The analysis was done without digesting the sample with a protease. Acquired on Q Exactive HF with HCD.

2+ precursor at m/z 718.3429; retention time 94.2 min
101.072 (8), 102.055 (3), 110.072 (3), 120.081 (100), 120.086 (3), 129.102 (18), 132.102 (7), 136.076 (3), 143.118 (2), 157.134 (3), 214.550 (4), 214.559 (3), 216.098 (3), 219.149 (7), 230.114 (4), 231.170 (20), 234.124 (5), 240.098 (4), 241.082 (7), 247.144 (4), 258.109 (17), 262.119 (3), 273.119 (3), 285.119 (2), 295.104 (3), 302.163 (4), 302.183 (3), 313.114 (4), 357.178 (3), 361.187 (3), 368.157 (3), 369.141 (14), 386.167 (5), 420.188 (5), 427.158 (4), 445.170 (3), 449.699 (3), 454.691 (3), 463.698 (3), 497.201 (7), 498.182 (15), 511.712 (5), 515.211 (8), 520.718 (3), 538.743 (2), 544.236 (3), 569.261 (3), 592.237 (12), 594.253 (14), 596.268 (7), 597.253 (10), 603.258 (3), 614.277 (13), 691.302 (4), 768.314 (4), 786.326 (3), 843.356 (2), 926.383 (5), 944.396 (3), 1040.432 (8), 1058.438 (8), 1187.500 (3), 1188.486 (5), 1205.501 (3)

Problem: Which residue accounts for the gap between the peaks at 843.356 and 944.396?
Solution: gap=101.040; residue=threonine (T); residue mass=101.048

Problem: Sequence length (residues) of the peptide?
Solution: 13 amino acid residues.

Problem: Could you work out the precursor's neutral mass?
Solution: 1434.671 Da, found by subtracting 1.00728 from the m/z and multiplying the difference by 2.

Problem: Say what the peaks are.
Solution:
a1: 101.072
immonium E: 102.055
immonium F: 120.081
y1: 132.102
internal TN: 216.098
internal FV-28: 219.149
a2: 230.114
y2: 231.170
internal NF-28: 234.124
b2-18: 240.098
b2-17: 241.082
internal FV: 247.144
b2: 258.109
internal NF: 262.119
internal GTN: 273.119
internal QEV: 357.178
internal NFV: 361.187
b3-18: 368.157
b3-17: 369.141
b3: 386.167
internal GTNF: 420.188
b4-18: 497.201
b4-17: 498.182
b4: 515.211
b5-18: 596.268
b5-17: 597.253
b5: 614.277
b7-18: 768.314
b7: 786.326
b8: 843.356
b9-18: 926.383
b9: 944.396
b10-18: 1040.432
b10: 1058.438
b11-18: 1187.500
b11-17: 1188.486
b11: 1205.501

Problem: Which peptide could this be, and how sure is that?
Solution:
1) QEQEVGDGTNFVL (0.99)